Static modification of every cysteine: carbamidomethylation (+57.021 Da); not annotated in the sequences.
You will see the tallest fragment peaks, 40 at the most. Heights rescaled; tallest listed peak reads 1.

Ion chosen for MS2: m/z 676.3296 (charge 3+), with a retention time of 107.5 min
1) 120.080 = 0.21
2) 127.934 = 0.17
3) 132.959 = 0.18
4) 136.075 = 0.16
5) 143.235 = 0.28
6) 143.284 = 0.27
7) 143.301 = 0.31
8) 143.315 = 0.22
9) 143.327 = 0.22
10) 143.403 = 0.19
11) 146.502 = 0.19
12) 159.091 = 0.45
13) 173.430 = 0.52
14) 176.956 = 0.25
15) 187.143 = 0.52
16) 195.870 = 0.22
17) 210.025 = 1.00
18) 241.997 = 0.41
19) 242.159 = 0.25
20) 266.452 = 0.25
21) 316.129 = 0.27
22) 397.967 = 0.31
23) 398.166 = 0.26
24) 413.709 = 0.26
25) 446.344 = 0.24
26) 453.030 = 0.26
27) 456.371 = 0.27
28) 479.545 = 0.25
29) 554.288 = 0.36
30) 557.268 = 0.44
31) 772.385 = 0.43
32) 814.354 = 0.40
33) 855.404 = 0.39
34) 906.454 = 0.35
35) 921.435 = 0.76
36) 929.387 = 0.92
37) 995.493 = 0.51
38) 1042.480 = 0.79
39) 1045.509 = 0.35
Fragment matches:
immonium Y 136.075
y2 242.159
y5 557.268
y7 814.354
b7-NH3 855.404
y8 929.387
y9 1042.480
Proposed sequence: QDTK(+8)YDLILDEQAEDSK(+8) [0.85]
PTMs: a heavy SILAC label on K4 and a heavy SILAC label on K17
Calculated monoisotopic mass: 2025.9713 Da
Bond coverage: 5 of 16
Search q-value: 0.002
Protein match: Peptidyl-prolyl cis-trans isomerase-like 4 (PPIL4, Q8WUA2)
Residues: 359-375
Observed mass: 2025.967 Da
Residues whose order the peaks leave open: Q1-I8, E11-Q12, A13-D15, S16-K17

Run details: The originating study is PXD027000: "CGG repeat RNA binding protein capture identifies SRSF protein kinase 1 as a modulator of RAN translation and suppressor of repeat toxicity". Sample origin: Homo sapiens. The sample: strain: HEK293T; material: cells; extract: FLAG pull-down of PP7-tagged RNA. Digestion of the proteins employed trypsin. Mass spectrometer Orbitrap Fusion, fragmentation HCD.